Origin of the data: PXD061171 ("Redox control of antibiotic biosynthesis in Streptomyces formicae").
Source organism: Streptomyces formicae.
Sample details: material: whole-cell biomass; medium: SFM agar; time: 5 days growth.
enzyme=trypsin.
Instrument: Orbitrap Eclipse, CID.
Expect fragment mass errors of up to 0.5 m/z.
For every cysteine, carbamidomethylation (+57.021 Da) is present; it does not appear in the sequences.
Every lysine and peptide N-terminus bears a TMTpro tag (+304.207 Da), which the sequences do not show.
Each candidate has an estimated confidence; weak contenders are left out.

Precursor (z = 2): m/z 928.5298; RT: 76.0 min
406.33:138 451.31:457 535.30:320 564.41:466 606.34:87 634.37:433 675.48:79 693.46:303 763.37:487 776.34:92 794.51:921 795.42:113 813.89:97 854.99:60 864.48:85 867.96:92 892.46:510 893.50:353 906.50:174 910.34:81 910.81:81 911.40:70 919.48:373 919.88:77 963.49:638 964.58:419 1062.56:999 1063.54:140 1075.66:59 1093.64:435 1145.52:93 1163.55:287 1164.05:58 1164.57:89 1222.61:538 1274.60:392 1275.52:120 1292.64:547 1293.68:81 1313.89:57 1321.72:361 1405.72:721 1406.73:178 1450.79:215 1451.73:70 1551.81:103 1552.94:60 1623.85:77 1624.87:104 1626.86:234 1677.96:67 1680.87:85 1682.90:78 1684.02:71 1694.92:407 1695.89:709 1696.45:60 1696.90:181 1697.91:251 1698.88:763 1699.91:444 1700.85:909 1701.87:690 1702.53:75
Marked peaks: 451.31 (y1) | 564.41 (y2) | 693.46 (y3) | 794.51 (y4) | 893.50 (y5) | 964.58 (y6) | 1093.64 (y7) | 1222.61 (y8) | 1321.72 (y9) | 1450.79 (y10) | 406.33 (b1) | 535.30 (b2) | 634.37 (b3) | 763.37 (b4) | 892.46 (b5) | 963.49 (b6) | 1062.56 (b7) | 1163.55 (b8) | 1292.64 (b9) | 1405.72 (b10) | 675.48 (y3-H2O) | 1075.66 (y7-H2O) | 1145.52 (b8-H2O) | 1274.60 (b9-H2O) | 606.34 (a3) | 864.48 (a5) | 919.48 (prec-H2O²⁺) | 795.42 (y4 13C) | 1063.54 (b7 13C) | 1275.52 (b9-H2O 13C) | 1293.68 (b9 13C) | 1406.73 (b10 13C) | 1451.73 (y10 13C)
Top candidate: TEVEEAVTELK
Est. probability: 0.99
PTMs: only the fixed ones
Elemental formula: C69[13C]14H140N14[15N]4O28
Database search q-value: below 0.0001
Source protein: Chaperone protein DnaK (dnaK, A0A291QBS4)
Residues: 534-544
Species: Streptomyces formicae
Order not shown by the fragments: none